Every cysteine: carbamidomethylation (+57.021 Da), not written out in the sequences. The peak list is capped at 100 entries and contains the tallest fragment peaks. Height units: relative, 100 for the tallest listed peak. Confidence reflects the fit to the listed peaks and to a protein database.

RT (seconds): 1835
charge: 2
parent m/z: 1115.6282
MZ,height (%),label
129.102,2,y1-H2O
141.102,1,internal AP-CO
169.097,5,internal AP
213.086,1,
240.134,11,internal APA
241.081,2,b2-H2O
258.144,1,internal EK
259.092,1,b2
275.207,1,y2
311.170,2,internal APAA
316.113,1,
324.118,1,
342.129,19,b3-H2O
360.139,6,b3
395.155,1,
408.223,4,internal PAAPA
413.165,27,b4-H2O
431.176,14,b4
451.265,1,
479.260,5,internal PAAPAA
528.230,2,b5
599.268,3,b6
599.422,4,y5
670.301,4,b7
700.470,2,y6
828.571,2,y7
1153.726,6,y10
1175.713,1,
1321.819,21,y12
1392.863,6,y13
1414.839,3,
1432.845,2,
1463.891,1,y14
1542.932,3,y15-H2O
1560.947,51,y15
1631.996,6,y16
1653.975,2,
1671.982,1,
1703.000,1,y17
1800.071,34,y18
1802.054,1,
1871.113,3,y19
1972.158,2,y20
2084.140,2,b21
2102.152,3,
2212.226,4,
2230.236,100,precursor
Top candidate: [Acetyl]-SETAPAAPAAPAPVEKTPVKKK [99%]
Matched intensity: 94%; Bond coverage: 15 of 21; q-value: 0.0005; Protein: Histone H1.3 (H1-3, P43277); Precursor neutral mass: 2229.242 Da; Order not shown by the fragments: S1-E2, P11-A12, P13-E15, P18-K20

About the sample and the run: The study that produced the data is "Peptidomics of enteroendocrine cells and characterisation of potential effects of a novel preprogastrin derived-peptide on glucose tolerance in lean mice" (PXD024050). The sample under study is from Mus musculus. Which protease was used? None; the peptides were measured undigested. Analysis was carried out on Q Exactive.